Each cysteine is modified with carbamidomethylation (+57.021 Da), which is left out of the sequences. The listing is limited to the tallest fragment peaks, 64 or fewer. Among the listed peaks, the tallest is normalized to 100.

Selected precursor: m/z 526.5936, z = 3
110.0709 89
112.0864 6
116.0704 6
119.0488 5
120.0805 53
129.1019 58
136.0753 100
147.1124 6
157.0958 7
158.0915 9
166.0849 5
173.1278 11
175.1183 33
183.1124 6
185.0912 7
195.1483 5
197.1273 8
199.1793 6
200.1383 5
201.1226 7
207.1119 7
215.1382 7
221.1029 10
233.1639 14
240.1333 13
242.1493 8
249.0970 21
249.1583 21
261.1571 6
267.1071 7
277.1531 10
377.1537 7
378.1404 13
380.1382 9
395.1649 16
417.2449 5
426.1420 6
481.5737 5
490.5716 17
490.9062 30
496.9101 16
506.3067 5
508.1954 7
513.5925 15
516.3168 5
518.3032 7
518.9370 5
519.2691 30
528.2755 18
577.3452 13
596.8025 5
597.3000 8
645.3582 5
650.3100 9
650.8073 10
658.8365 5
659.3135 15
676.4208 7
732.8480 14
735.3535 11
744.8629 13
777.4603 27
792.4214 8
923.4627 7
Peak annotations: 175.1183 [y1 +R]; 417.2449 [y3 +LE]; 516.3168 [y4 +V]; 645.3582 [y5 +E]; 792.4214 [y6 +F]; 923.4627 [y7 +M]; 659.3135 [y10²⁺ +QEH]; 732.8480 [y11²⁺ +F]; 261.1571 [b2 +LF]; 158.0915 [y1-NH3]; 650.3100 [y10-H2O²⁺]; 650.8073 [y10-NH3²⁺]; 233.1639 [a2]; 377.1537 [internal QEH-H2O]; 395.1649 [internal QEH]; 110.0709 [imm. H]; 112.0864 [imm. R-NH3]; 120.0805 [imm. F]
Peptide: LFQEHMFEVLER, 0.99
Modified residues: none
Formula: C72H108N18O20S
Theoretical neutral mass: 1576.7708 Da
Error: -7.5 ppm
Explained intensity: 33%
Bond coverage: 8 of 11
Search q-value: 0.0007
From protein: Protein polybromo-1 (PBRM1, Q86U86)
Species: Homo sapiens
Peptide ends: one end was not made by the enzyme

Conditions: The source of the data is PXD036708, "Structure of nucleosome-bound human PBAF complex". Species sampled: Homo sapiens. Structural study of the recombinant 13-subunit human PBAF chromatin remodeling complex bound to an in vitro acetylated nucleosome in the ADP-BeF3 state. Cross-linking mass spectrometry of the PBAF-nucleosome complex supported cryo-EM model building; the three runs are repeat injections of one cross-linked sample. Recorded for this sample: strain: Expi293F; material: purified recombinant PBAF complex bound to acetylated nucleosome; treatment: DSS cross-linking with ADP-BeF3. The peptides come from proteins digested with trypsin. Recorded with HCD fragmentation (instrument: Q Exactive).